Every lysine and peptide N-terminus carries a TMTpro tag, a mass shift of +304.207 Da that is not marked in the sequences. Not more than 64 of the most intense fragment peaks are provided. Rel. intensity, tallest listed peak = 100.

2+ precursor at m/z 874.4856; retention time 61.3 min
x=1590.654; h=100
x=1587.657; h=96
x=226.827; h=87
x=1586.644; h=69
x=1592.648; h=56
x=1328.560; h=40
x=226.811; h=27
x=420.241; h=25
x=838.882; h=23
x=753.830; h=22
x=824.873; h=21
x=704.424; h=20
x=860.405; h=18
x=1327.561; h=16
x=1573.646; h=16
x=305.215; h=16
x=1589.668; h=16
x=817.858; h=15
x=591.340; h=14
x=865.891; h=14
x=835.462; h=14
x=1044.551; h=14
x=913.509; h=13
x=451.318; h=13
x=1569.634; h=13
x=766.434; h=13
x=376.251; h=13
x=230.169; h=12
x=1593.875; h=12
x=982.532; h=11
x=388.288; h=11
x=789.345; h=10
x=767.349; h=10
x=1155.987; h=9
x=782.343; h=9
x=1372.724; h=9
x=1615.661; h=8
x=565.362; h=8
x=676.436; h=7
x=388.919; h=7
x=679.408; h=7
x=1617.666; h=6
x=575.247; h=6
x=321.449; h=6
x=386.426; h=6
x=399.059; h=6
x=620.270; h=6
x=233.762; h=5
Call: AGGTIMFSNNK - 99%
Mods: only the fixed ones | Molecular formula: C64[13C]14H128N16[15N]4O22S | Bond coverage: 8 of 10 | Measured neutral mass: 1746.957 Da
Ion assignments: 451.318 [y1] | 565.362 [y2] | 679.408 [y3] | 766.434 [y4] | 913.509 [y5] | 1044.551 [y6] | 1372.724 [y10] | 376.251 [b1] | 591.340 [b4] | 704.424 [b5] | 835.462 [b6] | 982.532 [b7] | 305.215 [whole tag]

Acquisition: Peptides were generated by digestion with trypsin. Mass spectrometer: Orbitrap Fusion Lumos.